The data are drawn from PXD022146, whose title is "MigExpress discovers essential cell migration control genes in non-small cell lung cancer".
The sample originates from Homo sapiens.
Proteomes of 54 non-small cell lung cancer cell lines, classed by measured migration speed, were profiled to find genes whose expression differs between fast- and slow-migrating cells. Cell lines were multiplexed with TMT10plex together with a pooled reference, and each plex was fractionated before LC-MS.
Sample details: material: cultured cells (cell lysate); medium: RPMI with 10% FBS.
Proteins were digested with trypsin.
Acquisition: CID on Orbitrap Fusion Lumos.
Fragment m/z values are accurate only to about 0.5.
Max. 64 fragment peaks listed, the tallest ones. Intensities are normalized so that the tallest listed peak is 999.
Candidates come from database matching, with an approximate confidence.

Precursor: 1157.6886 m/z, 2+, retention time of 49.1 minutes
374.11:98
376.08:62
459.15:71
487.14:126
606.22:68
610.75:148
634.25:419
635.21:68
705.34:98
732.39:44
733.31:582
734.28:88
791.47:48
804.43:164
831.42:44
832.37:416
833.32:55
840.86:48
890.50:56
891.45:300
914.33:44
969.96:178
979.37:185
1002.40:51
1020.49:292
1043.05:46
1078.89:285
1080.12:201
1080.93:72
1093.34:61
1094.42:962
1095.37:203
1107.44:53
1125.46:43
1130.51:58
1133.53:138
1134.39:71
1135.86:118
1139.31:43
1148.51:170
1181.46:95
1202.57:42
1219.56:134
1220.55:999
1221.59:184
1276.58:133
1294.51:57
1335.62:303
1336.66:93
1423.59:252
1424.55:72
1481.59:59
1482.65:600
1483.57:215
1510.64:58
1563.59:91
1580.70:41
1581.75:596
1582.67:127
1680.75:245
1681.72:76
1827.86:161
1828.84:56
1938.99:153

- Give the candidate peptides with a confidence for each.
  [+229.1629]-GSIFVVFDSIESAK[+229.1629]K[+229.1629]
How sure: 0.99

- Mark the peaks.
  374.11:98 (b2)
376.08:62 (y1)
459.15:71 (a3)
487.14:126 (b3)
606.22:68 (a4)
610.75:148 (y7^2)
634.25:419 (b4)
635.21:68 (b4 iso1)
705.34:98 (a5)
732.39:44 (?)
733.31:582 (b5 or y2)
734.28:88 (?)
791.47:48 (y10^2)
804.43:164 (y3)
831.42:44 (?)
832.37:416 (b6)
833.32:55 (b6 iso1)
840.86:48 (y11^2)
890.50:56 (?)
891.45:300 (y4)
914.33:44 (y12^2)
969.96:178 (b14^2)
979.37:185 (b7)
1002.40:51 (y5-H2O)
1020.49:292 (y5)
1043.05:46 (?)
1078.89:285 (?)
1080.12:201 (?)
1080.93:72 (?)
1093.34:61 (?)
1094.42:962 (b8)
1095.37:203 (b8 iso1)
1107.44:53 (?)
1125.46:43 (?)
1130.51:58 (?)
1133.53:138 (y6)
1134.39:71 (y6 iso1)
1135.86:118 (?)
1139.31:43 (?)
1148.51:170 (prec-H2O^2)
1181.46:95 (b9)
1202.57:42 (y7-H2O)
1219.56:134 (?)
1220.55:999 (y7)
1221.59:184 (y7 iso1)
1276.58:133 (b10-H2O)
1294.51:57 (b10)
1335.62:303 (y8)
1336.66:93 (y8 iso1)
1423.59:252 (b11)
1424.55:72 (b11 iso1)
1481.59:59 (?)
1482.65:600 (y9)
1483.57:215 (y9 iso1)
1510.64:58 (b12)
1563.59:91 (b13-H2O)
1580.70:41 (?)
1581.75:596 (y10)
1582.67:127 (y10 iso1)
1680.75:245 (y11)
1681.72:76 (y11 iso1)
1827.86:161 (y12)
1828.84:56 (y12 iso1)
1938.99:153 (b14)

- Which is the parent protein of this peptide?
  Lupus La protein (SSB, P05455), residues 152 to 166.